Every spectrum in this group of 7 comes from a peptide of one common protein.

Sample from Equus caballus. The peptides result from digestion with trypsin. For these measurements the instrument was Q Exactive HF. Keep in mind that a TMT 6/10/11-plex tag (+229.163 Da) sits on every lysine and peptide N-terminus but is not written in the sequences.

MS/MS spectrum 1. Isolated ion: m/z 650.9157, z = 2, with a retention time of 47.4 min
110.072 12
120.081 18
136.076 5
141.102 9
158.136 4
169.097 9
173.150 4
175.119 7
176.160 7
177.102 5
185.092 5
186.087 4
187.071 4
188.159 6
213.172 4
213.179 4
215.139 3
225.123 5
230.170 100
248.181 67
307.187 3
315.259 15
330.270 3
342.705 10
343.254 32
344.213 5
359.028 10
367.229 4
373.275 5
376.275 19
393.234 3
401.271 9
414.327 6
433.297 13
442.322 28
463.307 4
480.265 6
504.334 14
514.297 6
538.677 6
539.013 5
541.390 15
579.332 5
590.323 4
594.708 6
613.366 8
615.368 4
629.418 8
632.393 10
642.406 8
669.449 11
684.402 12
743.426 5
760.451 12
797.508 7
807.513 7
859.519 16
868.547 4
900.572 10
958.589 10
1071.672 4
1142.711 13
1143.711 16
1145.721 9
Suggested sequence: LVVQQAGK (prob. 99%)
Peaks accounted for: 230.17 (intact tag); 315.26 (a1); 343.25 (b1); 376.28 (y1); 414.33 (a2); 433.30 (y2); 442.32 (b2); 504.33 (y3); 541.39 (b3); 615.37 (y4-NH3); 632.39 (y4); 642.41 (precursor-NH3++); 669.45 (b4); 743.43 (y5-NH3); 760.45 (y5); 797.51 (b5); 859.52 (y6); 868.55 (b6); 958.59 (y7)

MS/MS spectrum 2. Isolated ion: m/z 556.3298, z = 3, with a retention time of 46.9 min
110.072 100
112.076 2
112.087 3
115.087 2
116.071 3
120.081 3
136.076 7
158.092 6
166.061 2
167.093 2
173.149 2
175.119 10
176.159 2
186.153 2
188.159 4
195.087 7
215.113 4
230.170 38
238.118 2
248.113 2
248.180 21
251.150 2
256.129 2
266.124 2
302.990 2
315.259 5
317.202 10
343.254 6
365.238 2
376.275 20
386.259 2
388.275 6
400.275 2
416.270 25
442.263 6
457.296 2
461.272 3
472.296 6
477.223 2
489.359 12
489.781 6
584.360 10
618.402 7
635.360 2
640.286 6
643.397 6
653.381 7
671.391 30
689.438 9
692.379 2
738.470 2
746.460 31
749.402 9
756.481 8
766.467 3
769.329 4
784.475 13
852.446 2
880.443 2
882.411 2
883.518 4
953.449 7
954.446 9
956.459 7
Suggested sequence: SVPASLHGAELK (prob. 99%)
Peaks accounted for: 110.07 (imm H); 167.09 (internal HG-CO); 195.09 (internal HG); 230.17 (intact tag); 238.12 (internal PAS-H2O); 251.15 (internal LH); 256.13 (internal PAS); 266.12 (internal HGA); 317.20 (b1); 376.28 (y1); 388.28 (a2); 416.27 (b2); 442.26 (y6++); 461.27 (b7++); 489.36 (y2); 489.78 (b8++); 584.36 (b4); 618.40 (y3); 643.40 (a5); 653.38 (b5-H2O); 671.39 (b5); 689.44 (y4); 746.46 (y5); 756.48 (a6); 766.47 (b6-H2O); 784.48 (b6); 883.52 (y6)

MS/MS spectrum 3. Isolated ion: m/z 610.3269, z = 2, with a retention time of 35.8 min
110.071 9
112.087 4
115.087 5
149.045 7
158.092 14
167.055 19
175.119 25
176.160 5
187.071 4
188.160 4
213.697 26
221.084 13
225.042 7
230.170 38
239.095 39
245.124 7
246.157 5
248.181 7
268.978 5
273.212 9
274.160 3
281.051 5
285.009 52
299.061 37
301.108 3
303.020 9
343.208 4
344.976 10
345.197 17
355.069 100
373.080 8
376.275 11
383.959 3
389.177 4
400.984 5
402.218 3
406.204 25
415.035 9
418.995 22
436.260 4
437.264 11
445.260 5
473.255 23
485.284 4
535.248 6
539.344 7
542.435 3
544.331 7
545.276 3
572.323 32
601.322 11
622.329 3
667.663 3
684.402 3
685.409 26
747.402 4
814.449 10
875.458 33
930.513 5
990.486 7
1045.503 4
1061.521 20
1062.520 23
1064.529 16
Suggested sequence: DGAVLEGSSR (prob. 99%)
Peaks accounted for: 112.09 (imm R-NH3); 158.09 (y1-NH3); 175.12 (y1); 230.17 (intact tag); 245.12 (y2-NH3); 345.20 (b1); 389.18 (y4-NH3); 402.22 (b2); 406.20 (y4); 445.26 (a3); 473.26 (b3); 535.25 (y5); 544.33 (a4); 572.32 (b4); 601.32 (precursor-H2O++); 685.41 (b5); 747.40 (y7); 814.45 (b6); 875.46 (y9)

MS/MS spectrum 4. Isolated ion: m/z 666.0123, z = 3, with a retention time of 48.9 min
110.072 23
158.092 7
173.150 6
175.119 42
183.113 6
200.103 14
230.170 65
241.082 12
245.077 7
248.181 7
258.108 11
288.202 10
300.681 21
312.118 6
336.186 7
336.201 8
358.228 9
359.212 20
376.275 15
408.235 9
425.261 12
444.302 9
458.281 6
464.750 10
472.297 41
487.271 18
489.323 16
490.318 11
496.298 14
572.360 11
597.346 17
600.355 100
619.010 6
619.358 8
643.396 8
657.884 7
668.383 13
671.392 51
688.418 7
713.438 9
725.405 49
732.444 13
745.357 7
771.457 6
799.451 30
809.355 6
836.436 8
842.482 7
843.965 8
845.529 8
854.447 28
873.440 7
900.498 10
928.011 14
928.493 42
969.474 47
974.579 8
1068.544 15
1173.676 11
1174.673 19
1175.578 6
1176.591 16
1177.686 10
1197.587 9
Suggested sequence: ELQAQEVDEGATAHLR (prob. 99%)
Peaks accounted for: 110.07 (imm H); 158.09 (y1-NH3); 175.12 (y1); 200.10 (internal QA); 230.17 (intact tag); 245.08 (internal DE); 258.11 (internal QE); 288.20 (y2); 359.21 (b1); 408.24 (y3-NH3); 425.26 (y3); 444.30 (a2); 472.30 (b2); 496.30 (y4); 572.36 (a3); 597.35 (y5); 600.36 (b3); 643.40 (a4); 668.38 (y6); 671.39 (b4); 725.41 (y7); 771.46 (a5); 799.45 (b5); 836.44 (y8-H2O); 854.45 (y8); 900.50 (a6); 928.49 (b6); 969.47 (y9); 1068.54 (y10); 1197.59 (y11)

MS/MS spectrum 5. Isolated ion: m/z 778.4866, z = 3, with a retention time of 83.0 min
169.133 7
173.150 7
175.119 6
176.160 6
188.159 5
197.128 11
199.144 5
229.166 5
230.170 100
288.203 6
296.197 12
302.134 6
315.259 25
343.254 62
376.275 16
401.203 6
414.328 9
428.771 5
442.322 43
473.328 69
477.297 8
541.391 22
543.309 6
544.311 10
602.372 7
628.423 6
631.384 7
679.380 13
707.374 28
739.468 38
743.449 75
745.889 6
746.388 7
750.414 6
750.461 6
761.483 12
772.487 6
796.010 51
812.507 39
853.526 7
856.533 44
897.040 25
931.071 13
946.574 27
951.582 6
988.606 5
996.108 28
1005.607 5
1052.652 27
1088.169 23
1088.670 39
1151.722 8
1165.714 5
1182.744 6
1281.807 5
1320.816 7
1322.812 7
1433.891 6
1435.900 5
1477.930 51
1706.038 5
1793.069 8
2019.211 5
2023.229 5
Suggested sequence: LVVSDIPVVLTRPLEPK (prob. 99%)
Peaks accounted for: 169.13 (internal PV-CO); 197.13 (internal PV); 199.14 (internal VV); 230.17 (intact tag); 296.20 (internal PVV); 302.13 (internal VSD); 315.26 (a1); 343.25 (b1); 376.28 (y1); 401.20 (internal VVSD); 414.33 (a2); 442.32 (b2); 473.33 (y2); 541.39 (b3); 602.37 (y3); 628.42 (b4); 631.38 (y15+++); 739.47 (y11++); 743.45 (b5); 761.48 (b12++); 772.49 (precursor-H2O+++); 796.01 (y12++); 812.51 (y5); 853.53 (y13++); 856.53 (b6); 897.04 (y14++); 931.07 (b15++); 946.57 (y15++); 951.58 (y6-NH3); 996.11 (y16++); 1052.65 (b8); 1151.72 (b9); 1165.71 (y8-NH3); 1182.74 (y8); 1281.81 (y9); 1477.93 (y11); 1706.04 (y13); 1793.07 (y14)

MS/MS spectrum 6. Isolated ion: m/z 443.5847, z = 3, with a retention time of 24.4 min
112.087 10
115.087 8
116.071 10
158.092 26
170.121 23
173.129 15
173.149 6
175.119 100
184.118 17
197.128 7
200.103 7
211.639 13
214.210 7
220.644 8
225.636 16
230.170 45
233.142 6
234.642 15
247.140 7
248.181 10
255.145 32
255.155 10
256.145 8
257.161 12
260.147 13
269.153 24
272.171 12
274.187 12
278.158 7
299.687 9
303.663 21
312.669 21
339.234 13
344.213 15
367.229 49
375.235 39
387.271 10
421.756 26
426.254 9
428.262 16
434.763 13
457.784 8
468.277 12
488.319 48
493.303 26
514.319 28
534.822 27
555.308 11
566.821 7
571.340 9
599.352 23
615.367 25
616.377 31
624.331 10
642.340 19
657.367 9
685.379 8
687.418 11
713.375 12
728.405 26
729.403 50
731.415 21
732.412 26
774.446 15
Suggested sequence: HTSSAQLTVR (prob. 99%)
Peaks accounted for: 112.09 (imm R-NH3); 158.09 (y1-NH3); 175.12 (y1); 184.12 (b1++); 200.10 (internal AQ); 225.64 (b2-H2O++); 230.17 (intact tag); 234.64 (b2++); 257.16 (y2-NH3); 269.15 (b3-H2O++); 274.19 (y2); 278.16 (b3++); 299.69 (y5-H2O++); 312.67 (b4-H2O++); 339.23 (a1); 344.21 (y6++); 367.23 (b1); 375.24 (y3); 468.28 (b2); 488.32 (y4); 555.31 (b3); 599.35 (y5-NH3); 616.38 (y5); 624.33 (b4-H2O); 642.34 (b4); 685.38 (a5); 687.42 (y6); 713.38 (b5); 774.45 (y7)

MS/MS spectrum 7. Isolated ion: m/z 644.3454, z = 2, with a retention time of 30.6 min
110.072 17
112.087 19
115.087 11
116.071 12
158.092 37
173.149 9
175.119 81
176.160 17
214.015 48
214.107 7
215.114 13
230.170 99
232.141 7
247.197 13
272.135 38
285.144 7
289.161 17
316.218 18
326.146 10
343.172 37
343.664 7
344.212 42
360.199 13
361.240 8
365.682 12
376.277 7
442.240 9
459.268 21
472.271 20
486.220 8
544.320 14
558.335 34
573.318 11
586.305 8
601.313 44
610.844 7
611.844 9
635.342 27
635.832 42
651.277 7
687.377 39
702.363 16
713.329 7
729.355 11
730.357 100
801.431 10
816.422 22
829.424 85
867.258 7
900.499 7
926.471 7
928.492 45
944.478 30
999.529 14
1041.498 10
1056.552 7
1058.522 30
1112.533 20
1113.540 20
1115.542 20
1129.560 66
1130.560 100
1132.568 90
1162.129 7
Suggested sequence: NQEEVVAGGR (prob. 99%)
Peaks accounted for: 112.09 (imm R-NH3); 158.09 (y1-NH3); 175.12 (y1); 215.11 (y2-NH3); 230.17 (intact tag); 232.14 (y2); 272.14 (y3-NH3); 289.16 (y3); 316.22 (a1); 343.17 (y4-NH3); 344.21 (b1); 360.20 (y4); 442.24 (y5-NH3); 459.27 (y5); 472.27 (b2); 486.22 (internal QEEV); 558.34 (y6); 573.32 (a3); 601.31 (b3); 635.34 (precursor-H2O++); 635.83 (precursor-NH3++); 687.38 (y7); 702.36 (a4); 713.33 (b4-NH3); 730.36 (b4); 801.43 (a5); 816.42 (y8); 829.42 (b5); 900.50 (a6); 926.47 (y9-H2O); 928.49 (b6); 944.48 (y9); 999.53 (b7); 1056.55 (b8)

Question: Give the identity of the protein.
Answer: Obscurin (OBSCN, A0A9L0SKN7).